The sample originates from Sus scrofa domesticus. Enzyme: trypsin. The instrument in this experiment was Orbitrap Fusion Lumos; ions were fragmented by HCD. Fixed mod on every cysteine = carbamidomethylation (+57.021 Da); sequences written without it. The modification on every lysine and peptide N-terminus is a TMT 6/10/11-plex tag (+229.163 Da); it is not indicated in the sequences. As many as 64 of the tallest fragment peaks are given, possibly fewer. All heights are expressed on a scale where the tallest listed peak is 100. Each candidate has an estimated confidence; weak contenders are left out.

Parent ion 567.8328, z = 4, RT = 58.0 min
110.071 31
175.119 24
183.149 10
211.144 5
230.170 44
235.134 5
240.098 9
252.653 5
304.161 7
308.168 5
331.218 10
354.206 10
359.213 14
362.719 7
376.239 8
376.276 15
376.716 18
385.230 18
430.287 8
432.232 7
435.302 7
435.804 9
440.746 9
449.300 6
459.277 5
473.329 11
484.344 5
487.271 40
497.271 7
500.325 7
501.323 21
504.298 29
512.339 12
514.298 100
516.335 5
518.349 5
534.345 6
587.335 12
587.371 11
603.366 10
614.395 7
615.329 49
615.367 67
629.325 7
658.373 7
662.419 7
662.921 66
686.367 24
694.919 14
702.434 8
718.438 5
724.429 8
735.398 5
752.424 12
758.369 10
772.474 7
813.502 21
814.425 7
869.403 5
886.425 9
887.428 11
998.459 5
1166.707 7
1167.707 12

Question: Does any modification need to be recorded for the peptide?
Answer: Yes, modified as follows: oxidation on M14.

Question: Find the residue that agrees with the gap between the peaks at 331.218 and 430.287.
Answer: The separation is 99.069, consistent with valine (V) at residue mass 99.068.

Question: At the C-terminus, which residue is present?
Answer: Lysine, symbol K.

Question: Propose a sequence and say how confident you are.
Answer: TVANHQPGKPLSGM(ox)K
Reliability: confident

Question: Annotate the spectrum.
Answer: 110.071 [imm H], 230.170 [tag ion], 331.218 [b1], 376.276 [y1], 376.716 [b5++], 430.287 [b2], 432.232 [b6-NH3++], 440.746 [b6++], 473.329 [a3], 501.323 [b3], 512.339 [int(PGK)], 516.335 [y3-CH4SO], 587.371 [a4], 603.366 [y4-CH4SO], 615.367 [b4], 662.921 [y9-CH4SO++], 694.919 [y9++], 724.429 [a5], 735.398 [b5-NH3], 752.424 [b5], 813.502 [y6-CH4SO]
Probable co-eluting peptide: EQQAQQEDPIER/3 at m/z 567.29, with 175.119 [y1], 304.161 [y2], 487.271 [b2], 514.298 [y4], 615.329 [b3], 629.325 [y5], 686.367 [b4], 758.369 [y6], 814.425 [b5], 886.425 [y7]